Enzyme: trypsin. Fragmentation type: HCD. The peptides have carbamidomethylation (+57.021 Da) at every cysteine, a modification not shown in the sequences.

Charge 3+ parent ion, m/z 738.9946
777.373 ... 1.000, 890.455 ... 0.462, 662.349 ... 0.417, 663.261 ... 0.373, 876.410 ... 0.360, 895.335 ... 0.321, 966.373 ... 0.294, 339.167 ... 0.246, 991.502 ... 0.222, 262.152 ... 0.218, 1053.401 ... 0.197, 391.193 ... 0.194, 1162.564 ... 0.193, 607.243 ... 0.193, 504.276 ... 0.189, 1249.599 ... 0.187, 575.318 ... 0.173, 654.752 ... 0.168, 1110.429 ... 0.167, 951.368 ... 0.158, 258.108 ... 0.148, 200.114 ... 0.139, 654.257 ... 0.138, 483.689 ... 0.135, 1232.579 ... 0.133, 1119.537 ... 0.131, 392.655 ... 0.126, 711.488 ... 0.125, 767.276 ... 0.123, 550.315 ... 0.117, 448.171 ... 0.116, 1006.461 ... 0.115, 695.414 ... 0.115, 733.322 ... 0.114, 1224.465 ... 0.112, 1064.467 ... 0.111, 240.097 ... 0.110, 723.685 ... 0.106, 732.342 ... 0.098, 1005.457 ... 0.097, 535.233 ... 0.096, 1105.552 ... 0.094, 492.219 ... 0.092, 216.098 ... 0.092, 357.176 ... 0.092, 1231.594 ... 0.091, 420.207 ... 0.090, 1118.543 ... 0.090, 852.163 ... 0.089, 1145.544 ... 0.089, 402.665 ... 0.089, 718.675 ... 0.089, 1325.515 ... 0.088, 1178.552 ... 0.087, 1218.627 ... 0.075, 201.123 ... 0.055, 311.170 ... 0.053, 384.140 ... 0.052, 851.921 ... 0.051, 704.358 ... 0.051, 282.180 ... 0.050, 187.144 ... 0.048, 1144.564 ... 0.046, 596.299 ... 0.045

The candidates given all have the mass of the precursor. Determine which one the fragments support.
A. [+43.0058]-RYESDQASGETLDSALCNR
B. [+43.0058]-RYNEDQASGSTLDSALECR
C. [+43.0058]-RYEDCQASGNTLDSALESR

C = [+43.0058]-RYEDCQASGNTLDSALESR. The counts of b and y ions that match are 3 for A, 2 for B and 25 for C.

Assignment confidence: almost certain, 99%
Annotation:
* 262.152 = y2
* 391.193 = y3
* 504.276 = y4
* 575.318 = y5
* 662.349 = y6
* 777.373 = y7
* 890.455 = y8
* 991.502 = y9
* 1105.552 = y10
* 1162.564 = y11
* 1249.599 = y12
* 200.114 = b1
* 492.219 = b3
* 607.243 = b4
* 767.276 = b5
* 384.140 = b5(2+)
* 895.335 = b6
* 448.171 = b6(2+)
* 966.373 = b7
* 483.689 = b7(2+)
* 1053.401 = b8
* 1110.429 = b9
* 1224.465 = b10
* 1325.515 = b11
* 663.261 = b11(2+)
* 1144.564 = y11-H2O
* 1145.544 = y11-NH3
* 1231.594 = y12-H2O
* 1232.579 = y12-NH3
* 654.257 = b11-H2O(2+)
* 654.752 = b11-NH3(2+)
* 733.322 = p-NH3(3+)
* 216.098 = internal NT